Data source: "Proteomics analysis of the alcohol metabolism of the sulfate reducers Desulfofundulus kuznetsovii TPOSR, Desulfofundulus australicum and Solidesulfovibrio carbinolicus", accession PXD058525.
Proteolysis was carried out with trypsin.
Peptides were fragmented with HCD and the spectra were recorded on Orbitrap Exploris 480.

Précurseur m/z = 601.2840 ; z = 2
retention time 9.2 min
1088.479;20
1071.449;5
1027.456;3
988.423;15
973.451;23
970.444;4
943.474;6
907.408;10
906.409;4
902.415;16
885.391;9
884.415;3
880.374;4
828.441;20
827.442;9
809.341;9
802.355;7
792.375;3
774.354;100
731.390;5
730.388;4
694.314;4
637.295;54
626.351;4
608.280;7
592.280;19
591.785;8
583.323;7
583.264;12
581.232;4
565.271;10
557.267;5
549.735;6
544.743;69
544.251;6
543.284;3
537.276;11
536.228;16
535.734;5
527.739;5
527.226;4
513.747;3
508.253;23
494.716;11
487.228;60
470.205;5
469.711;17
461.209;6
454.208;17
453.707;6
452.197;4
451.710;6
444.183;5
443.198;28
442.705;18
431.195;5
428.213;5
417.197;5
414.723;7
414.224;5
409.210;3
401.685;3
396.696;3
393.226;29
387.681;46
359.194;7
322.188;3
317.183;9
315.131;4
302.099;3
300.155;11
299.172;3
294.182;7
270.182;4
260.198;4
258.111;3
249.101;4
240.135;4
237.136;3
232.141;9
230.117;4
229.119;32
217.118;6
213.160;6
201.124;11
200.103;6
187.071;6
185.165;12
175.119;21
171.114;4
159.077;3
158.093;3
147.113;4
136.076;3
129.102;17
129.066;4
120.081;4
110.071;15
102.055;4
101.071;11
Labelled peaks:
* 101.071 = Imm-Q
* 102.055 = Imm-E
* 110.071 = Imm-H
* 120.081 = Imm-F
* 158.093 = y1-NH3
* 159.077 = int DA-CO
* 175.119 = y1
* 187.071 = int DA
* 200.103 = int AQ
* 201.124 = a2
* 229.119 = b2
* 300.155 = b3
* 315.131 = int DAQ
* 322.188 = y2
* 387.681 = y6^2
* 393.226 = y3
* 428.213 = b4
* 442.705 = y7-H2O^2
* 443.198 = y7-NH3^2
* 451.710 = y7^2
* 487.228 = y8^2
* 508.253 = y4
* 535.734 = y9-H2O^2
* 536.228 = y9-NH3^2
* 537.276 = a5
* 544.743 = y9^2
* 565.271 = b5
* 592.280 = parent-H2O^2
* 637.295 = y5
* 694.314 = b6
* 774.354 = y6
* 809.341 = b7
* 880.374 = b8
* 885.391 = y7-NH3
* 902.415 = y7
* 973.451 = y8
* 1027.456 = b9
* 1071.449 = y9-NH3
* 1088.479 = y9
Candidate: IDAQHEDAFR (firm)
Mods: none | Theoretical neutral mass: 1200.5523 Da | Precursor error: +0.9 ppm | Matched intensity: 65% | Cleavages seen: 9 of 9 | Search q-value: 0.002 | Precursor neutral mass: 1200.553 Da | Residues whose order the peaks leave open: none